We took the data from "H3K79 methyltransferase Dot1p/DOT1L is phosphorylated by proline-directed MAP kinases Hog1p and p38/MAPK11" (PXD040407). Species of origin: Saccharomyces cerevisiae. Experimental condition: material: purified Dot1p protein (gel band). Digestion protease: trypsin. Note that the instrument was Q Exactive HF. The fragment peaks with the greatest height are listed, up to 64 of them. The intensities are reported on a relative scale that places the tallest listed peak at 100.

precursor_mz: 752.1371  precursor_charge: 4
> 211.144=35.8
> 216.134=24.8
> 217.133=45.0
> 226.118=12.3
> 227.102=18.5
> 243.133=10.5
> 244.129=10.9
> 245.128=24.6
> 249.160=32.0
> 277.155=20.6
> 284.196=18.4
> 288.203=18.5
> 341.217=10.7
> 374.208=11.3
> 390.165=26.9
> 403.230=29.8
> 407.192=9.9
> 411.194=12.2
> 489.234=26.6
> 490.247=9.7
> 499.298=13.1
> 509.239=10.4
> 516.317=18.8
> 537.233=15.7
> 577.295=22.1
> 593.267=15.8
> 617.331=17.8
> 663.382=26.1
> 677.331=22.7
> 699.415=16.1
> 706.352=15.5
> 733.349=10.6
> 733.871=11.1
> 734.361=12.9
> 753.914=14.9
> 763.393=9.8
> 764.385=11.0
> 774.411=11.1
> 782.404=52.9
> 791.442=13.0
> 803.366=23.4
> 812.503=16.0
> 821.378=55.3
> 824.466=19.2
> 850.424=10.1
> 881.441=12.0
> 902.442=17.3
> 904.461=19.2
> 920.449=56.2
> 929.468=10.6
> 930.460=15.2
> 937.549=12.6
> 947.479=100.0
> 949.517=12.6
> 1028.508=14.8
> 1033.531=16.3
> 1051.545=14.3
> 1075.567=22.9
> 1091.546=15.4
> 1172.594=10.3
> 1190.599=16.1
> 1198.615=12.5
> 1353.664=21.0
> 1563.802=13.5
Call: AVLYSKPEYFPFPIYDKPSSVSNTQK
Conf.: firm
Lower-ranked matches: none
Modified residues: none; Calculated mass: 3004.5222 Da; Precursor mass error: -1.0 ppm; Intensity explained: 41%; Cleavages seen: 12 of 25; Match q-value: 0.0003; Neutral mass: 3004.519 Da
Peak identities: y_5 = 577.30, y_7 = 763.39, y_8 = 850.42, y_9 = 947.48, y_10 = 1075.57, y_11 = 1190.60, y_12 = 1353.66, y_12++ = 677.33, y_13++ = 733.87, y_14 = 1563.80, y_14++ = 782.40, y_16++ = 904.46, b_3 = 284.20, b_9 = 1051.55, b_10 = 1198.62, y_9-H2O = 929.47, y_9-NH3 = 930.46, b_9-H2O = 1033.53, internal PIY = 374.21, internal PEY = 390.17, internal YDK = 407.19, internal PIYD = 489.23, internal PEYF = 537.23, internal PIYDK = 617.33, internal PFPIYD = 733.35